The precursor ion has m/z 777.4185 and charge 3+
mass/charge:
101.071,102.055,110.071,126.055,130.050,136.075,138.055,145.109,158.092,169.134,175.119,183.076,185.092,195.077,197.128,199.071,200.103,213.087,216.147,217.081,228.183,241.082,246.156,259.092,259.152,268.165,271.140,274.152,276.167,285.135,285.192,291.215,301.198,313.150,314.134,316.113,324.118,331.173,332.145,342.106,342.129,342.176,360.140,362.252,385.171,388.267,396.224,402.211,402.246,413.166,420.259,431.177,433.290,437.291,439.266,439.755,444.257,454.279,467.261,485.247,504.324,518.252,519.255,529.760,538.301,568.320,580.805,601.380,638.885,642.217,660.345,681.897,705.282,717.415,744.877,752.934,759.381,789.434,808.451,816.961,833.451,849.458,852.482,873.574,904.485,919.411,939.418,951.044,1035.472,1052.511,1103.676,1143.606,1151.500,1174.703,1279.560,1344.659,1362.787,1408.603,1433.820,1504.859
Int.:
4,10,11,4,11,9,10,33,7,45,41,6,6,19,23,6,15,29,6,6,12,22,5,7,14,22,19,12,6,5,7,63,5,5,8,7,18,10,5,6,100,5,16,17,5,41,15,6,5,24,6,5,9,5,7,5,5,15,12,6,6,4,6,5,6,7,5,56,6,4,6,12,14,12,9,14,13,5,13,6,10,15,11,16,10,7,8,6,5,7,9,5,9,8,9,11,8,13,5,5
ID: [+42.0106]-SETAPVAQAASTATEK[+144.1021]PAAAK[+144.1021]
Estimated confidence: 0.99
Mods: acetylation on the N-terminus, an iTRAQ 4-plex tag on K16 and an iTRAQ 4-plex tag on K21; Elemental formula: C94[13C]6H168N26[15N]2O35; Precursor error: -1.4 ppm; Matched intensity: 47%
Labelled peaks: 291.215 is y1, 362.252 is y2, 433.290 is y3, 504.324 is y4, 601.380 is y5, 873.574 is y6, 437.291 is y6^2, 1103.676 is y8, 1174.703 is y9, 1362.787 is y11, 681.897 is y11^2, 1433.820 is y12, 717.415 is y12^2, 1504.859 is y13, 752.934 is y13^2, 816.961 is y14^2, 852.482 is y15^2, 130.050 is b1, 259.092 is b2, 360.140 is b3, 431.177 is b4, 808.451 is y14-17^2, 241.082 is b2-18, 342.129 is b3-18, 413.166 is b4-18, 102.055 is a1, 332.145 is a3, 268.165 is APV internal, 271.140 is AQA internal, 342.176 is AQAA internal, 396.224 is PVAQ internal, 467.261 is PVAQA internal, 538.301 is PVAQAA internal, 101.071 is Q immonium, 145.109 is cleaved tag

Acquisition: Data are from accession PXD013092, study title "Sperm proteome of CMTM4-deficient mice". Sample origin: Mus musculus. Digestion of the proteins employed trypsin. MS/MS acquired on Q Exactive.